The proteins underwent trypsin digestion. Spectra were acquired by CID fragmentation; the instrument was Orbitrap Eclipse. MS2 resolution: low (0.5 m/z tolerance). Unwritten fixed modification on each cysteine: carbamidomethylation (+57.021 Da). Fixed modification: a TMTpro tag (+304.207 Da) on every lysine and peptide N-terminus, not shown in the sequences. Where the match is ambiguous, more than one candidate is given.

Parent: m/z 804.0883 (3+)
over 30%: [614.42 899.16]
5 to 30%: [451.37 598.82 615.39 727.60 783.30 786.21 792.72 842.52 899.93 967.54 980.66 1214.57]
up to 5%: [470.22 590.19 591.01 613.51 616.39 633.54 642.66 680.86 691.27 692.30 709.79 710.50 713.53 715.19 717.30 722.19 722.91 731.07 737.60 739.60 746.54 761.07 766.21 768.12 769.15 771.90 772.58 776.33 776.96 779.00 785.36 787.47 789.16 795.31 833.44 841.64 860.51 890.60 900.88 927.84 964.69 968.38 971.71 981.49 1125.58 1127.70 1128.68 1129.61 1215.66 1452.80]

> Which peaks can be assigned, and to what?
451.37 y1 +K
614.42 y2 +Y
727.60 y3 +I
841.64 y4 +N
779.00 y10(2+)
860.51 y11(2+) +Y
967.54 b6
1127.70 b7 +C
1214.57 b8 +S
842.52 b12(2+)
899.16 b13(2+) +I
980.66 b14(2+) +Y
710.50 y3-NH3
615.39 y2 M+1
968.38 b6 M+1
1128.68 b7 M+1
1215.66 b8 M+1

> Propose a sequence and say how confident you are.
#1 ITGDYLCSPEENIYK, probability 99%